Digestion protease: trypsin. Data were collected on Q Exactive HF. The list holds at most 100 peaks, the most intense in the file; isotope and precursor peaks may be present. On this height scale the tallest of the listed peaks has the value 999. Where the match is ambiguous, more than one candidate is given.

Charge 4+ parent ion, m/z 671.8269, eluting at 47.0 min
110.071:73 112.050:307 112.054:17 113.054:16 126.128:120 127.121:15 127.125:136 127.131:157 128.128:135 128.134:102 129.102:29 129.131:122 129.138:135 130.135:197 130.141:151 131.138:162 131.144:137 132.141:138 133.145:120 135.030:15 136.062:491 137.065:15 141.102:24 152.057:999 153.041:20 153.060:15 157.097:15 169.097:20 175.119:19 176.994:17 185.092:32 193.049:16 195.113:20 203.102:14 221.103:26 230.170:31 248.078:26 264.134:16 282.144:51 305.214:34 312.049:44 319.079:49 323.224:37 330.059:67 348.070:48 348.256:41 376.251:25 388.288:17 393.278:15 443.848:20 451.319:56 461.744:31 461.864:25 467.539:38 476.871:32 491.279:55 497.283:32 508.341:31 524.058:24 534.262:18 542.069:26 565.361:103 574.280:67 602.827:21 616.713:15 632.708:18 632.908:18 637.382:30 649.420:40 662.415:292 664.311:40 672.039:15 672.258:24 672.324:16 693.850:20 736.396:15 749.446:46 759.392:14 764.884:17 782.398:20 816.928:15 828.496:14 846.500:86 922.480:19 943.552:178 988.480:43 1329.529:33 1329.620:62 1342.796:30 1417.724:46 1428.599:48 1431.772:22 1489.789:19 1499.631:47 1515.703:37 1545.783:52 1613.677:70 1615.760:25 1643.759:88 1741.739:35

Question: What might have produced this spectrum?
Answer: [+304.2071]-ADHRS[+79.9663]S[+79.9663]PNVANQPPSPGGK[+304.2071] [99%]

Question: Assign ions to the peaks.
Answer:
- y1, 451.319
- y2, 508.341
- y3, 565.361
- y4, 662.415
- y5, 749.446
- y6, 846.500
- y7, 943.552
- b1, 376.251
- b2, 491.279
- b8, 1329.529
- b8+++, 443.848
- b9, 1428.599
- b9+++, 476.871
- b10, 1499.631
- b11, 1613.677
- b12, 1741.739
- y6-H2O, 828.496
- b11-H3PO4, 1515.703
- b12-H3PO4, 1643.759
- a1, 348.256
- int. PPS-H2O, 264.134
- int. PPS, 282.144
- imm H, 110.071
- cleaved tag, 305.214
- reporter ion, 126.128
- reporter ion, 127.121
- reporter ion, 127.125
- reporter ion, 127.131
- reporter ion, 128.128
- reporter ion, 128.134
- reporter ion, 129.131
- reporter ion, 129.138
- reporter ion, 130.135
- reporter ion, 130.141
- reporter ion, 131.138
- reporter ion, 131.144
- reporter ion, 132.141
- reporter ion, 133.145

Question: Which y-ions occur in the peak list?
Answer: y1, y2, y3, y4, y5, y6 and y7.